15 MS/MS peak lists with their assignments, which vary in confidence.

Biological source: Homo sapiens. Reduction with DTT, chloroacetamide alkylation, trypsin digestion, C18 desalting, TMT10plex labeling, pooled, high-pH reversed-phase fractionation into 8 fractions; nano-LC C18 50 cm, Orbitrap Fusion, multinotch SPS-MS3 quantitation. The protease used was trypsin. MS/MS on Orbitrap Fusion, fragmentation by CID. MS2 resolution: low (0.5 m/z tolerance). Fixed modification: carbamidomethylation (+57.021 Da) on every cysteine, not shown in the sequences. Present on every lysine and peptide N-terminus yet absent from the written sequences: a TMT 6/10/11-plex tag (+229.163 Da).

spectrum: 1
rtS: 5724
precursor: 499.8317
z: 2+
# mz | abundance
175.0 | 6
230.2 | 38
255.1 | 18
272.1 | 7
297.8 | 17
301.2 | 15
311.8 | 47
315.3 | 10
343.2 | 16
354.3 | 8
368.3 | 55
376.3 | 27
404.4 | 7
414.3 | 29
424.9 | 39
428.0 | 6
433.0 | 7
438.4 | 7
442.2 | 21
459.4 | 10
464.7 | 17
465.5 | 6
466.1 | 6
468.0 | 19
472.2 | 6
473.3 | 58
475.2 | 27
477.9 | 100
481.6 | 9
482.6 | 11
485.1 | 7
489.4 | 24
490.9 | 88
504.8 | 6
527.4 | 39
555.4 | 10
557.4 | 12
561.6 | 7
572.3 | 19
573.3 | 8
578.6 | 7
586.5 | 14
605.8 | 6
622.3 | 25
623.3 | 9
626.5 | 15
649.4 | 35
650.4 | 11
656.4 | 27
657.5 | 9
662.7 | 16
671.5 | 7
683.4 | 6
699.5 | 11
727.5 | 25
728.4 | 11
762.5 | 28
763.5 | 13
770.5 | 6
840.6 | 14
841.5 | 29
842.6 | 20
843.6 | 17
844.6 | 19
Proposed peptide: IVLATPR
Posterior probability: 95%
Modifications: only the fixed ones
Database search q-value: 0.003
Precursor neutral mass: 997.649 Da
What each peak is:
* 175.0 = y1
* 255.1 = y2-NH3
* 272.1 = y2
* 315.3 = a1
* 343.2 = b1
* 414.3 = a2
* 442.2 = b2
* 490.9 = parent-H2O^2
* 527.4 = a3
* 555.4 = b3
* 557.4 = y5
* 626.5 = b4
* 656.4 = y6
* 657.5 = y6 13C
* 727.5 = b5
* 728.4 = b5 13C

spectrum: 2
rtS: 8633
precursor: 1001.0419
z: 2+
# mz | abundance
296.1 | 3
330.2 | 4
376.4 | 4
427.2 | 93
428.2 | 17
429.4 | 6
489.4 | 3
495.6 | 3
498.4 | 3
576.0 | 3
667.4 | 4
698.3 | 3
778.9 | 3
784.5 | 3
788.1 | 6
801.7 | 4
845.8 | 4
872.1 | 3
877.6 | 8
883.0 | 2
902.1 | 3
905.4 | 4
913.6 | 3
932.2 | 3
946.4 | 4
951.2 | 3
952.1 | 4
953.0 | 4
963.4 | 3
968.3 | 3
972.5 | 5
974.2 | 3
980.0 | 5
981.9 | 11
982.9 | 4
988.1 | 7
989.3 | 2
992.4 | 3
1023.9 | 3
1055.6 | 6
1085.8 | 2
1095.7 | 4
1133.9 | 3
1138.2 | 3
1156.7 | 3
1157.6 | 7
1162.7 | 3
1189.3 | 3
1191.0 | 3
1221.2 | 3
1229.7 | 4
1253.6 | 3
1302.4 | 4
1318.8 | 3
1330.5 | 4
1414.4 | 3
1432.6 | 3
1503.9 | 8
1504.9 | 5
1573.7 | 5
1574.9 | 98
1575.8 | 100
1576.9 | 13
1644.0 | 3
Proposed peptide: GAAPESSLITFEAAPPTL
Posterior probability: 99%
Modifications: only the fixed ones
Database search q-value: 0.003
Precursor neutral mass: 2000.069 Da
What each peak is:
* 427.2 = y4
* 428.2 = y4 13C
* 698.3 = y7
* 946.4 = y9
* 1055.6 = b9
* 1156.7 = b10
* 1432.6 = b12
* 1503.9 = b13
* 1504.9 = b13 13C
* 1574.9 = b14
* 1575.8 = b14 13C

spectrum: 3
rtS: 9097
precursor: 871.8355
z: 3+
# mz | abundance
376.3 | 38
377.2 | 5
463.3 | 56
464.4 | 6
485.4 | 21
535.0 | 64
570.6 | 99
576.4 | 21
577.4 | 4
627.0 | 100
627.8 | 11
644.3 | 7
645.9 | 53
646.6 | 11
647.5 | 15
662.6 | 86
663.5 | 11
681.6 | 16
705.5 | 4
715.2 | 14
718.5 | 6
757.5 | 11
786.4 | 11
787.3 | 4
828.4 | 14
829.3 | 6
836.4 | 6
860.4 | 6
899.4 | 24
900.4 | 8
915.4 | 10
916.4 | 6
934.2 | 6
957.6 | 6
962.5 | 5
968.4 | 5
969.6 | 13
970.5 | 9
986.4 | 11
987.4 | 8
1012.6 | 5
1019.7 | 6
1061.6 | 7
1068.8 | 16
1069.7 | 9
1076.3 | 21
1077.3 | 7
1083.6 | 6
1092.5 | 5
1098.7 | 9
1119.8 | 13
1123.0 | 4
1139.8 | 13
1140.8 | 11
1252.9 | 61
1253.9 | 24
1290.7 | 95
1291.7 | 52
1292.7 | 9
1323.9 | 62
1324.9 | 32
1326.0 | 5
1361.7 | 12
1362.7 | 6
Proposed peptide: LSVLDLVVALAPCADEAAISK
Posterior probability: 99%
Modifications: only the fixed ones
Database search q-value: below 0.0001
Precursor neutral mass: 2612.485 Da
What each peak is:
* 376.3 = y1
* 377.2 = y1 13C
* 463.3 = y2
* 464.4 = y2 13C
* 485.4 = b7^2
* 535.0 = b8^2
* 570.6 = b9^2
* 576.4 = y3
* 577.4 = y3 13C
* 627.0 = b10^2
* 645.9 = y10^2
* 647.5 = y4
* 662.6 = b11^2
* 681.6 = y11^2
* 718.5 = y5
* 757.5 = b5
* 962.5 = y7
* 969.6 = b7
* 970.5 = b7 13C
* 986.4 = y17^2
* 1019.7 = b18^2
* 1068.8 = b8
* 1069.7 = b8 13C
* 1076.3 = b19^2
* 1083.6 = y19-H2O^2
* 1119.8 = b20^2
* 1139.8 = b9
* 1140.8 = b9 13C
* 1252.9 = b10
* 1253.9 = b10 13C
* 1290.7 = y10
* 1291.7 = y10 13C
* 1323.9 = b11
* 1324.9 = b11 13C
* 1361.7 = y11
* 1362.7 = y11 13C

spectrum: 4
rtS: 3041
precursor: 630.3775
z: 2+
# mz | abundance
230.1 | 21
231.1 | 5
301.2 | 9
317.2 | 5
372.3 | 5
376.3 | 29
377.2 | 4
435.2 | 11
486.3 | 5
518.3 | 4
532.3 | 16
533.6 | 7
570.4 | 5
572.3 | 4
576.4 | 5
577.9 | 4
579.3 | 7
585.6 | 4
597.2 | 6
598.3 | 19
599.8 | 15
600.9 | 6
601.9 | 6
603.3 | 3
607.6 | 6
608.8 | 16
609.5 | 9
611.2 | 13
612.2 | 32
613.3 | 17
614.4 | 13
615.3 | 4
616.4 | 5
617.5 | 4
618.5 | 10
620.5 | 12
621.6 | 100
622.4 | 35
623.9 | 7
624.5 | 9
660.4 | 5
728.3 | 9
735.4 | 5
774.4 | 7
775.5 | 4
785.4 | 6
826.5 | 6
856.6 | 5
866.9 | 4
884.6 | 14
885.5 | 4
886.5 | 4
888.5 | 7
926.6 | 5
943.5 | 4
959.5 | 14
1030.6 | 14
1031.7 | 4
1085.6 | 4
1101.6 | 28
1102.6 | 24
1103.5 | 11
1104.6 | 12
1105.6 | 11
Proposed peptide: AANNQGVK
Posterior probability: 99%
Modifications: only the fixed ones
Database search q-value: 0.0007
Precursor neutral mass: 1258.740 Da
What each peak is:
* 301.2 = b1
* 372.3 = b2
* 376.3 = y1
* 377.2 = y1 13C
* 486.3 = b3
* 532.3 = y3
* 572.3 = a4
* 621.6 = parent-H2O^2
* 622.4 = parent-NH3^2
* 660.4 = y4
* 728.3 = b5
* 774.4 = y5
* 775.5 = y5 13C
* 785.4 = b6
* 884.6 = b7
* 885.5 = b7 13C
* 888.5 = y6
* 959.5 = y7

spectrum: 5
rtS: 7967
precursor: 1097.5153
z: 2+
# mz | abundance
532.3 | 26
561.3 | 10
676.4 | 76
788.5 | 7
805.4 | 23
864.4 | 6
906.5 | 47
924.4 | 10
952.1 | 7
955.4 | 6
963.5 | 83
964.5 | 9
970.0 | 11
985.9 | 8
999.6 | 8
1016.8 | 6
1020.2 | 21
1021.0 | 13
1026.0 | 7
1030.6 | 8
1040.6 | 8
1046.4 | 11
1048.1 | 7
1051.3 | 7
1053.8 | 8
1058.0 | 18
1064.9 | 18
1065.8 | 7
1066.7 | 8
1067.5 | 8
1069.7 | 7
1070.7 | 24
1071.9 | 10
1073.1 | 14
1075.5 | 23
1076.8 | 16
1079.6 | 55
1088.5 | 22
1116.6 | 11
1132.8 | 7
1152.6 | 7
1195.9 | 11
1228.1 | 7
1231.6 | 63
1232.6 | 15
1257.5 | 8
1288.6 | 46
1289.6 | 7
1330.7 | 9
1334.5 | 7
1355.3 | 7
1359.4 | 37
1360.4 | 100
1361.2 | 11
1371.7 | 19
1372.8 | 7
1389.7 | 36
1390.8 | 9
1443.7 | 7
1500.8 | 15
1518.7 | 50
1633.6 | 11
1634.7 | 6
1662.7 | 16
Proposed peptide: SLMDETPLDVCGDEEVR
Posterior probability: 99%
Modifications: only the fixed ones
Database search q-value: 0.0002
Precursor neutral mass: 2193.016 Da
What each peak is:
* 532.3 = y4
* 561.3 = b3
* 676.4 = b4
* 805.4 = b5
* 864.4 = y7
* 906.5 = b6
* 963.5 = y8
* 964.5 = y8 13C
* 1088.5 = parent-H2O^2
* 1116.6 = b8
* 1231.6 = b9
* 1232.6 = b9 13C
* 1288.6 = y11
* 1289.6 = y11 13C
* 1330.7 = b10
* 1371.7 = y12-H2O
* 1372.8 = y12-H2O 13C
* 1389.7 = y12
* 1390.8 = y12 13C
* 1500.8 = y13-H2O
* 1518.7 = y13
* 1633.6 = y14
* 1634.7 = y14 13C
* 1662.7 = b13

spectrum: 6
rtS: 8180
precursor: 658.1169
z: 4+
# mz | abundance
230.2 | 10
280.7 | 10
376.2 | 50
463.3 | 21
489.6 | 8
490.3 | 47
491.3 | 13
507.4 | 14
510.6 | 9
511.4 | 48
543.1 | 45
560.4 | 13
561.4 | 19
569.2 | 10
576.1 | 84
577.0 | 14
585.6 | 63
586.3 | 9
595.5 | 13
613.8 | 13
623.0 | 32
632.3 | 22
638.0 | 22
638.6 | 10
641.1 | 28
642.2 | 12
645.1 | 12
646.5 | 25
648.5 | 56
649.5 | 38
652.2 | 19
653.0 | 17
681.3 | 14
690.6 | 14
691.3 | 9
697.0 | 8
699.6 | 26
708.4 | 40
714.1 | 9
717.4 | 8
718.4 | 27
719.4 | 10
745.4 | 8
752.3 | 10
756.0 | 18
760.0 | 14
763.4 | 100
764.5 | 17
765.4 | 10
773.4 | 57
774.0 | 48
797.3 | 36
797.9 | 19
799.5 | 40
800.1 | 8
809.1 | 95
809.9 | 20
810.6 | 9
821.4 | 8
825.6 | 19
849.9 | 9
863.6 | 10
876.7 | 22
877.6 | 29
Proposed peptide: LEMDLKDLEAHIDSANK
Posterior probability: 99%
Modifications: only the fixed ones
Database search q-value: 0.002
Precursor neutral mass: 2628.438 Da
What each peak is:
* 376.2 = y1
* 490.3 = y2
* 491.3 = y2 13C
* 543.1 = y8^2
* 561.4 = y3
* 585.6 = b11^3
* 648.5 = y4
* 718.4 = b4
* 719.4 = b4 13C
* 745.4 = y5-H2O
* 763.4 = y5
* 764.5 = y5 13C
* 773.4 = b9^2
* 809.1 = b10^2
* 876.7 = y6
* 877.6 = b11^2

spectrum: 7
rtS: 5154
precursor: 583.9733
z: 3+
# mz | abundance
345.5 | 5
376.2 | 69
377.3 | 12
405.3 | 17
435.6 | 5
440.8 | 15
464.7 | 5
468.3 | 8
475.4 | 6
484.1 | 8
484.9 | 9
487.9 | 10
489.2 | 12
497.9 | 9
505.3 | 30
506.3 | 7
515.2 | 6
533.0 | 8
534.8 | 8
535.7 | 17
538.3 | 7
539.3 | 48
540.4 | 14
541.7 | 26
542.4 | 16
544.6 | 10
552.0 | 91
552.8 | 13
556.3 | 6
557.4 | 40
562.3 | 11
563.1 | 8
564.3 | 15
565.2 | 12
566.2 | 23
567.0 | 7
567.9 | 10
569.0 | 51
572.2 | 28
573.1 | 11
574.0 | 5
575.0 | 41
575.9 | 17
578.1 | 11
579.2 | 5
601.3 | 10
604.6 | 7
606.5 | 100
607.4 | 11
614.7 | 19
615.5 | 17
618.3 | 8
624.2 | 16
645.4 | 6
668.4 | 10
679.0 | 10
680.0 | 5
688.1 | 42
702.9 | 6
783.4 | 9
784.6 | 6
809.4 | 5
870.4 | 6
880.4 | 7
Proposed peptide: HVLDDASDEYK
Posterior probability: 99%
Modifications: only the fixed ones
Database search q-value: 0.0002
Precursor neutral mass: 1748.898 Da
What each peak is:
* 376.2 = y1
* 377.3 = y1 13C
* 405.3 = b5^2
* 440.8 = b6^2
* 533.0 = b8-H2O^2
* 539.3 = y2
* 540.4 = y2 13C
* 541.7 = b8^2
* 606.5 = b9^2
* 668.4 = y3
* 679.0 = b10-H2O^2
* 688.1 = b10^2
* 783.4 = y4
* 784.6 = y4 13C
* 809.4 = b5
* 870.4 = y5
* 880.4 = b6

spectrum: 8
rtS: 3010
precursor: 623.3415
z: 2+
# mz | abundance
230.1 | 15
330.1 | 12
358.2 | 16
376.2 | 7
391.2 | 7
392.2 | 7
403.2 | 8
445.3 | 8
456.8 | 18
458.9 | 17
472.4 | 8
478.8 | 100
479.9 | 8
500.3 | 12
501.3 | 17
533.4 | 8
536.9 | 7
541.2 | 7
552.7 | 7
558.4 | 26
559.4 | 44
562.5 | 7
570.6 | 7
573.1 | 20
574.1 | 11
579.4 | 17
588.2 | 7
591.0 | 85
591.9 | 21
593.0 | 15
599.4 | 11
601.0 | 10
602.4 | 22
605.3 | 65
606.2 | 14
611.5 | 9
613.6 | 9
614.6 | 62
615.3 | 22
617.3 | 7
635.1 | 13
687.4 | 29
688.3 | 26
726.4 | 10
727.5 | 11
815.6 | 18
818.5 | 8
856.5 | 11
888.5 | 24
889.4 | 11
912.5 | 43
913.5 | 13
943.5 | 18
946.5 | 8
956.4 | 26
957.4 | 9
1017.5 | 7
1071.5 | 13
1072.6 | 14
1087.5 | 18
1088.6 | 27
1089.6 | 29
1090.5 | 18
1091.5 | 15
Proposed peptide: QSLEQQQR
Posterior probability: 99%
Modifications: only the fixed ones
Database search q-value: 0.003
Precursor neutral mass: 1244.668 Da
What each peak is:
* 358.2 = b1
* 445.3 = b2
* 558.4 = b3
* 559.4 = y4
* 614.6 = parent-H2O^2
* 687.4 = b4
* 688.3 = y5
* 815.6 = b5
* 888.5 = y7
* 889.4 = y7 13C
* 943.5 = b6
* 1071.5 = b7

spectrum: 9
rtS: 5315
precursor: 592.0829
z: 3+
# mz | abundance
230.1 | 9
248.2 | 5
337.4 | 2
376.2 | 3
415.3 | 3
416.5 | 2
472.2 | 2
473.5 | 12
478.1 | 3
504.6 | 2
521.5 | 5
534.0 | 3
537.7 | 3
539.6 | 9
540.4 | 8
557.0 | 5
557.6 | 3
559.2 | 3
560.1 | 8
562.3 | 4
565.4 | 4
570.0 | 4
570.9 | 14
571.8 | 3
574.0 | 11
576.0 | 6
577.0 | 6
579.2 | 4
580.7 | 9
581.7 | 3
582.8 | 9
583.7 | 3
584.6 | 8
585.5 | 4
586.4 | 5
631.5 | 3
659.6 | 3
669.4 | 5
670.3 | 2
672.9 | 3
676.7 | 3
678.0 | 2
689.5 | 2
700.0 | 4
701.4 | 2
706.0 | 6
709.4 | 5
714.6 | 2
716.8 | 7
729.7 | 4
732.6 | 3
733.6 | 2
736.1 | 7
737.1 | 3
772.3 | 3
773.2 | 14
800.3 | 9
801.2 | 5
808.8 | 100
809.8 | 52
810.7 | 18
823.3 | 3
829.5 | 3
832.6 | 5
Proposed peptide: IKEIVKK
Posterior probability: 75%
Other candidates: LKEIVKK (10%)
The I/L forms fit the peaks equally well.
Precursor neutral mass: 1773.227 Da
What each peak is (best match):
* 376.2 = y1
* 473.5 = y4^2
* 829.5 = b3
* 832.6 = y3

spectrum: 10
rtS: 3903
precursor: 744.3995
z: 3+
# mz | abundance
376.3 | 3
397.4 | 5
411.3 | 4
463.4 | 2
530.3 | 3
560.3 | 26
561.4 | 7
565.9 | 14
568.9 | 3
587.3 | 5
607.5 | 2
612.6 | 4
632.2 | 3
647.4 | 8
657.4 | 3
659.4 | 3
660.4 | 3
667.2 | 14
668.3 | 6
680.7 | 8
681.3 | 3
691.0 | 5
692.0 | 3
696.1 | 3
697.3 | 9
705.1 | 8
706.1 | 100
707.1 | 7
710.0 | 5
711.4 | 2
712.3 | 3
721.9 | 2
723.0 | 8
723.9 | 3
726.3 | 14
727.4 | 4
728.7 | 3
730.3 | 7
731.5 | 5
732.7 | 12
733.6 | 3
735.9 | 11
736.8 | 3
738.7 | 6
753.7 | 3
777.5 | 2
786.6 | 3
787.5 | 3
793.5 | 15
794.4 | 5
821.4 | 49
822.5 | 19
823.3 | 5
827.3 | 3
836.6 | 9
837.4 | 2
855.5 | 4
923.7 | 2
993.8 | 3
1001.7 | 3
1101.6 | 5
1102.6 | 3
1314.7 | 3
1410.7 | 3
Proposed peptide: GVGSGPHPPDTQQPSPSK
Posterior probability: 99%
Modifications: only the fixed ones
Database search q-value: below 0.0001
Precursor neutral mass: 2230.177 Da
What each peak is:
* 376.3 = y1
* 463.4 = y2
* 530.3 = b4
* 560.3 = y3
* 561.4 = y3 13C
* 565.9 = b10^2
* 587.3 = b5
* 647.4 = y4
* 657.4 = y10^2
* 697.3 = y11-H2O^2 or y11-NH3^2
* 706.1 = y11^2
* 726.3 = y5-H2O
* 727.4 = y5-H2O 13C
* 735.9 = b13-NH3^2 or b13-H2O^2
* 821.4 = b7
* 822.5 = b7 13C
* 836.6 = b15^2
* 855.5 = y6-NH3
* 923.7 = y16^2
* 1101.6 = y8
* 1102.6 = y8 13C
* 1410.7 = y11

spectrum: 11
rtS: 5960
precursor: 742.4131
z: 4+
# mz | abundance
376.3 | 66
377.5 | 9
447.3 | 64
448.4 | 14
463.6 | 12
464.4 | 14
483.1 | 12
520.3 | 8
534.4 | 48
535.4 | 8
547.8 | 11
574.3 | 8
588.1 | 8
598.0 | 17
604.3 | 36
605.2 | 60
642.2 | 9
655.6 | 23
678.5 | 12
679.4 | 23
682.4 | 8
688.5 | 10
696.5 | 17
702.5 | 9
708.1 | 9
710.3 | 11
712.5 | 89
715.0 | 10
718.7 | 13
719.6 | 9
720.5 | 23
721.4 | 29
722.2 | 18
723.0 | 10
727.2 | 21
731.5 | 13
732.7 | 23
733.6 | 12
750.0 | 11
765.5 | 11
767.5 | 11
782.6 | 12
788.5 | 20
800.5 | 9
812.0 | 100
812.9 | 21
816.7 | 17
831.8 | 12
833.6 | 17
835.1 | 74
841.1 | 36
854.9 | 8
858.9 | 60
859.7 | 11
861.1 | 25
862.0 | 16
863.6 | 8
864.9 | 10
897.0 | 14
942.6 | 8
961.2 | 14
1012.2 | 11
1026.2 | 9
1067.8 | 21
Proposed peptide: SPRPTSAPAITQGQVAEGGVLDASAK
Posterior probability: 99%
Modifications: only the fixed ones
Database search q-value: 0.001
Precursor neutral mass: 2965.623 Da
What each peak is:
* 376.3 = y1
* 447.3 = y2
* 448.4 = y2 13C
* 534.4 = y3
* 535.4 = y3 13C
* 588.1 = y10^2
* 604.3 = b10^2
* 720.5 = y5
* 833.6 = y6
* 861.1 = b15^2
* 961.2 = b17^2
* 1067.8 = b20^2

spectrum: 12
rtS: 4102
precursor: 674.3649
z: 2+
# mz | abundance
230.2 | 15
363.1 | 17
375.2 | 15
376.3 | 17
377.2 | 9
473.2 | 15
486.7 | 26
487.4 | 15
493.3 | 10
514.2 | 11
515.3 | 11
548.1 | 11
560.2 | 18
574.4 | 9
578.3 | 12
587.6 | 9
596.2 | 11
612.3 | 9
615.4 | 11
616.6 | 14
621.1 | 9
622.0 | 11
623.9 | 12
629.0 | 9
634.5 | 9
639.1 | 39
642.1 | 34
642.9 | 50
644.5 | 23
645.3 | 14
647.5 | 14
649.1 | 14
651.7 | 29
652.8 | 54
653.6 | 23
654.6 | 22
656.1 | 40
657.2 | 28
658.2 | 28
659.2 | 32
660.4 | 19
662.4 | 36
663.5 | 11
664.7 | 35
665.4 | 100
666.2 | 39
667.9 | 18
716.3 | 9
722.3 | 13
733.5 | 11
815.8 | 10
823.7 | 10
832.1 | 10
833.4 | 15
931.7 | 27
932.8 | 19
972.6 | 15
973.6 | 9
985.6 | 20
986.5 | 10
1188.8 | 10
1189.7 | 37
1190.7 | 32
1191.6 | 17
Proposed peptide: TIAFAHDSTR
Posterior probability: 95%
Modifications: only the fixed ones
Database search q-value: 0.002
Precursor neutral mass: 1346.715 Da
What each peak is:
* 363.1 = y3
* 487.4 = a3
* 615.4 = y5
* 634.5 = a4
* 644.5 = b4-H2O
* 662.4 = b4
* 663.5 = b4 13C
* 665.4 = parent-H2O^2
* 733.5 = b5
* 833.4 = y7
* 985.6 = b7
* 986.5 = b7 13C

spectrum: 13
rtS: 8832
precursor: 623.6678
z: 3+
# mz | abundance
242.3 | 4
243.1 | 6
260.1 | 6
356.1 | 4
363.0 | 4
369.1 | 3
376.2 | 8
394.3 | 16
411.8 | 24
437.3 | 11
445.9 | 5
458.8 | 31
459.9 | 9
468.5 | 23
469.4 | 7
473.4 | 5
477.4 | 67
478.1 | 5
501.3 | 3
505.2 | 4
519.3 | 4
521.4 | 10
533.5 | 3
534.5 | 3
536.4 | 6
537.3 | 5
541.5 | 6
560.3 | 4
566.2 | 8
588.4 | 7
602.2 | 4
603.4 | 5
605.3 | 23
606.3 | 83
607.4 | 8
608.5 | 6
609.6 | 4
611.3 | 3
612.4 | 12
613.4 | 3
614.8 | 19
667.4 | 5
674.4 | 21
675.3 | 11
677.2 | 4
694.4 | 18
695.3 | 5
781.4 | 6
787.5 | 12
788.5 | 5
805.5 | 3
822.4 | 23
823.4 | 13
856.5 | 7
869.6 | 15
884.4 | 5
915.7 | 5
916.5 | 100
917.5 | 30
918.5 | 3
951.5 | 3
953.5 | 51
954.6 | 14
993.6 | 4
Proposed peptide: LMEALEPPLEEQQI
Posterior probability: 90%
Modifications: only the fixed ones
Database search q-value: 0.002
Precursor neutral mass: 1867.982 Da
What each peak is:
* 243.1 = y2-NH3
* 260.1 = y2
* 394.3 = b5^2
* 458.8 = b6^2
* 603.4 = b3
* 612.4 = b9^2
* 674.4 = b4
* 675.3 = b4 13C
* 787.5 = b5
* 788.5 = b5 13C
* 805.5 = b12^2
* 856.5 = y7
* 869.6 = b13^2
* 916.5 = b6
* 917.5 = b6 13C
* 953.5 = y8
* 954.6 = y8 13C

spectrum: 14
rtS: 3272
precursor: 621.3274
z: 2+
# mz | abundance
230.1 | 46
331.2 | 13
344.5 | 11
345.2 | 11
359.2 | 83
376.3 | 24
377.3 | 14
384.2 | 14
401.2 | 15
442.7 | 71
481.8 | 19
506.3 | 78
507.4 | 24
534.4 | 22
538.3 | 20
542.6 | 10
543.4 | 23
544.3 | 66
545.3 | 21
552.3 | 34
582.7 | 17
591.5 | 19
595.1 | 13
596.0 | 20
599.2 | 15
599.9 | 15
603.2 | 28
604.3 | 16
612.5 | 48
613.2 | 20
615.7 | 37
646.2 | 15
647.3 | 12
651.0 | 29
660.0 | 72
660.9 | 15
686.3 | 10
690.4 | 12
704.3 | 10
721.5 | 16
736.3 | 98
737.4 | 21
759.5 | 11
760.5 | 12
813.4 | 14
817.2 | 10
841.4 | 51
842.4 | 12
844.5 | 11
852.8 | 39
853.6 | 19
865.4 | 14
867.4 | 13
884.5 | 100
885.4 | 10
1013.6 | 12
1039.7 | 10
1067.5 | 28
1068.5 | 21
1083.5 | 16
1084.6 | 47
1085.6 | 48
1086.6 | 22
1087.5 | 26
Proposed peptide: FEPTHPER
Posterior probability: 98%
Modifications: only the fixed ones
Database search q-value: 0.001
Precursor neutral mass: 1240.640 Da
What each peak is:
* 377.3 = b1
* 384.2 = y3-NH3
* 401.2 = y3
* 506.3 = b2
* 507.4 = b2 13C
* 538.3 = y4
* 603.2 = b3
* 612.5 = parent-H2O^2
* 686.3 = b4-H2O
* 704.3 = b4
* 736.3 = y6
* 737.4 = y6 13C
* 813.4 = a5
* 841.4 = b5
* 842.4 = b5 13C
* 865.4 = y7
* 1067.5 = b7
* 1068.5 = b7 13C

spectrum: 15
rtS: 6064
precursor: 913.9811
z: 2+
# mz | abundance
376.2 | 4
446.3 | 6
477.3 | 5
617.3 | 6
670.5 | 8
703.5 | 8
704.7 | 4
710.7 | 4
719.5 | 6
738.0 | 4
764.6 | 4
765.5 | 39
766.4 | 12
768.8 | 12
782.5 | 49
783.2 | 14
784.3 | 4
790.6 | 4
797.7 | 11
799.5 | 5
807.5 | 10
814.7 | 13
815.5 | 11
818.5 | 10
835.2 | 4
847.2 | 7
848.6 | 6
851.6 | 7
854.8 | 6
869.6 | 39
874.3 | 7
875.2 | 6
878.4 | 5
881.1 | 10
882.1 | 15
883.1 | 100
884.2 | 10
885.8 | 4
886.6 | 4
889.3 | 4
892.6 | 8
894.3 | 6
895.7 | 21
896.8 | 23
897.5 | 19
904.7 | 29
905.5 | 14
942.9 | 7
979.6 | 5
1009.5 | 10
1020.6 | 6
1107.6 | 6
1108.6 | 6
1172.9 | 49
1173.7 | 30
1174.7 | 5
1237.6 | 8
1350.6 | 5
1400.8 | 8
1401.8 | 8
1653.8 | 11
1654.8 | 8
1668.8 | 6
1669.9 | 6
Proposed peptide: GNNYESDVELTK
Posterior probability: 90%
Modifications: only the fixed ones
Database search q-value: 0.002
Precursor neutral mass: 1825.948 Da
What each peak is:
* 376.2 = y1
* 477.3 = y2
* 719.5 = y4
* 790.6 = b5-NH3
* 807.5 = b5
* 818.5 = y5
* 894.3 = b6
* 1009.5 = b7
* 1020.6 = y7
* 1108.6 = b8
* 1237.6 = b9
* 1350.6 = b10